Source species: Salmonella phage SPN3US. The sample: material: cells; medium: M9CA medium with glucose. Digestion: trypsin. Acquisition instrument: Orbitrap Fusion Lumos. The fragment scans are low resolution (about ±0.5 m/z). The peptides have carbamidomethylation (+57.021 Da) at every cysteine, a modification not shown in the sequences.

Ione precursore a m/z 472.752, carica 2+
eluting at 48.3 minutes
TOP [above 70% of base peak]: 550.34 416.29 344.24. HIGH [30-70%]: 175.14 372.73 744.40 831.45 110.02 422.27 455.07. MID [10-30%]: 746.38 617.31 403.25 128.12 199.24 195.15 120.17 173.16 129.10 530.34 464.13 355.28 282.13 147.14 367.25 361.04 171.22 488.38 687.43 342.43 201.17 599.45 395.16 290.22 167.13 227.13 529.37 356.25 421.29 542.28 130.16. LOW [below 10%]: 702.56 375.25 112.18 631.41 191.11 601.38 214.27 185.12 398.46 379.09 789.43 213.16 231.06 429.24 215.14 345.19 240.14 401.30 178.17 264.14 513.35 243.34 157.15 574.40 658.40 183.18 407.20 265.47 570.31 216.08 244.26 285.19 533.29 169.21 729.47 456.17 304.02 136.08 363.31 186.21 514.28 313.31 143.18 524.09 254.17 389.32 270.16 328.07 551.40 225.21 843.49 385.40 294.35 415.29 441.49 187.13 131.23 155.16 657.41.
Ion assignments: 110.02 [imm. H], 120.17 [imm. F], 157.15 [y1-H2O], 173.16 [a2], 175.14 [y1], 183.18 [b2-H2O], 201.17 [b2], 240.14 [b3-H2O], 290.22 [y2], 344.24 [y5²⁺], 372.73 [y6²⁺], 395.16 [b4], 403.25 [y3], 416.29 [y7²⁺], 533.29 [y4-NH3], 542.28 [b5], 550.34 [y4], 551.40 [y4+i], 687.43 [y5], 744.40 [y6], 831.45 [y7]
Possible sequences:
1) LSGHFLDR (high, 99%)
Modifications: none; Chemical formula: C42H65N13O12; Share of listed intensity explained: 44%; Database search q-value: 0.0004; Measured neutral mass: 943.489 Da; Residues the ladder does not order: none